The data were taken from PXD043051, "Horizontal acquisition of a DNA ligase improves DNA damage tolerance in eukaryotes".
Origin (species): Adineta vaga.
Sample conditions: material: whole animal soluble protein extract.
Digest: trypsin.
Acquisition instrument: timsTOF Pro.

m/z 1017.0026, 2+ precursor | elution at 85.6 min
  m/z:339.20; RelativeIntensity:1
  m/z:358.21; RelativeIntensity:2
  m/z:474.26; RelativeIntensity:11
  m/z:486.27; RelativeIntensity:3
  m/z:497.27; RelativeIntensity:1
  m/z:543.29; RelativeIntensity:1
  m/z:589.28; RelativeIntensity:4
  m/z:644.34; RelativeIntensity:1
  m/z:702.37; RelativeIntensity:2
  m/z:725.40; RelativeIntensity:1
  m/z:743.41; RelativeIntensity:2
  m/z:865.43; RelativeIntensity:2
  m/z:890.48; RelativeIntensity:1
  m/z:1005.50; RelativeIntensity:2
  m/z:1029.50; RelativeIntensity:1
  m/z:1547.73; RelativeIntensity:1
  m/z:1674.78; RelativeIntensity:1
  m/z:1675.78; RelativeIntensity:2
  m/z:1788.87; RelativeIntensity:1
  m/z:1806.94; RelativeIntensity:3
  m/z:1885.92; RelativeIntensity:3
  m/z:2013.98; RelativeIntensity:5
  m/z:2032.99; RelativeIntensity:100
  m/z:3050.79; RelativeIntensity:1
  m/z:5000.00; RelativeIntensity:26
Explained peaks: 339.20 (internal PIQ), 358.21 (b3), 474.26 (y4), 486.27 (b4), 497.27 (internal PIQGT), 543.29 (b5), 589.28 (y5), 644.34 (b6), 702.37 (y6), 725.40 (b7-H2O), 743.41 (b7), 865.43 (y7), 890.48 (b8), 1005.50 (b9), 1547.73 (y13), 1675.78 (y14), 1788.87 (y15), 1885.92 (y16), 2032.99 (parent)
ID: FPIQGTVFDYYIDPETK [very strong, 99%]
Calculated monoisotopic mass: 2031.9830 Da
Precursor mass error: +3.8 ppm
Bonds covered: 13 of 16